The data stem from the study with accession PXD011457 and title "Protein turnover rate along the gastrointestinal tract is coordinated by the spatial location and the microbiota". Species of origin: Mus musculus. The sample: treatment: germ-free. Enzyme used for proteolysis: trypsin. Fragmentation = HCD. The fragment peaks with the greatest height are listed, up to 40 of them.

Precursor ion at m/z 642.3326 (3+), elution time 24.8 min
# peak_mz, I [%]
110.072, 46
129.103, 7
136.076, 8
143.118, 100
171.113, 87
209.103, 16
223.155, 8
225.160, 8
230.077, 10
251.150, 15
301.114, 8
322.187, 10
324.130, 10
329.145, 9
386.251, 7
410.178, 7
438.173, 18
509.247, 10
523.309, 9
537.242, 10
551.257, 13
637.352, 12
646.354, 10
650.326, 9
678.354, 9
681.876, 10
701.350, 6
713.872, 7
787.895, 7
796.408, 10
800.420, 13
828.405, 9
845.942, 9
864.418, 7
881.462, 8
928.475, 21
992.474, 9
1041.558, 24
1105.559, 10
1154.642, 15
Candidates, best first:
  VAVNDAHLLQYNHRM[+15.9949]K [99%]
Modifications: oxidation on M15
Intensity explained: 87%
Bond coverage: 8 of 15
Protein: Galectin-3 (Lgals3, P16110)
Organism: Mus musculus
Precursor neutral mass: 1923.976 Da
Ion assignments:
143.12 a(2)
171.11 b(2)
110.07 H immonium
1041.56 y(8)-CH4SO
928.48 y(7)-CH4SO
438.17 internal NDAH
209.10 internal AH
1154.64 y(9)-CH4SO
251.15 internal HL
800.42 y(6)-CH4SO
637.35 y(5)-CH4SO
324.13 internal DAH
796.41 y(13)-CH4SO++
681.88 y(11)-CH4SO++
322.19 internal AHL
230.08 internal ND
1105.56 y(8)
646.35 y(10)-CH4SO++
678.35 y(10)++
828.41 y(13)++
329.15 internal VND
523.31 y(4)-CH4SO
992.47 y(7)
136.08 Y immonium
223.16 internal HL-CO
301.11 internal NDA
129.10 y(1)-H2O
386.25 y(3)-CH4SO
864.42 y(6)
713.87 y(11)++
701.35 y(5)